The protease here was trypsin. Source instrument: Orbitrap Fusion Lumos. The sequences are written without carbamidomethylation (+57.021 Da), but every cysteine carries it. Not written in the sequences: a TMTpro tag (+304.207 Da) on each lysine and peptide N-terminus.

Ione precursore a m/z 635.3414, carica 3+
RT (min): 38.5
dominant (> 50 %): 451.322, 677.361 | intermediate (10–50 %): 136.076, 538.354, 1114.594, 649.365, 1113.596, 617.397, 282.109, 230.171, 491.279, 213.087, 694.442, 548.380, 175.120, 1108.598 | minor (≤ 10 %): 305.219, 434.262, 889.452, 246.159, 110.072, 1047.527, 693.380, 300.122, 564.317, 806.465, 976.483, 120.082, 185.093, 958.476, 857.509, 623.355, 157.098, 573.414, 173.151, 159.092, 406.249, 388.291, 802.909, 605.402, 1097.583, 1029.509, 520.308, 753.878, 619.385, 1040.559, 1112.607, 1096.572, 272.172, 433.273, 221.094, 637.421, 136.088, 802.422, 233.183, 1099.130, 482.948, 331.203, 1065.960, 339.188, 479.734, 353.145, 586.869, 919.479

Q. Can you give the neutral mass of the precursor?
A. 1903.002 Da, where the mass equals 3 times (m/z − 1.00728).

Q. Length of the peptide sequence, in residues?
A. Length: 12 residues.

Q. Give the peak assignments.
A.
451.322	y(1)+ +K
538.354	y(2)+ +S
637.421	y(3)+ +V
694.442	y(4)+ +G
857.509	y(5)+ +Y
434.262	b(1)+ +E
491.279	b(2)+ +G
677.361	b(3)+ +W
889.452	b(5)+ +PD
976.483	b(6)+ +S
1047.527	b(7)+ +A
1112.607	y(8)-H2O+
1113.596	y(8)-NH3+
958.476	b(6)-H2O+
1029.509	b(7)-H2O+
649.365	a(3)+
157.098	internal-GV
185.093	internal-PD-CO
213.087	internal-PD
221.094	internal-YG
282.109	internal-PDS-H2O
300.122	internal-PDS
136.076	Y immonium
159.092	W immonium
1114.594	y(8)-NH3+ iso1

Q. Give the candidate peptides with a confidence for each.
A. EGWPDSAYGVSK - 0.99

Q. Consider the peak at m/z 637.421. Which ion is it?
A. The ion y(3)+ accounts for m/z 637.421: the last 3 residues (VSK), charge 1+.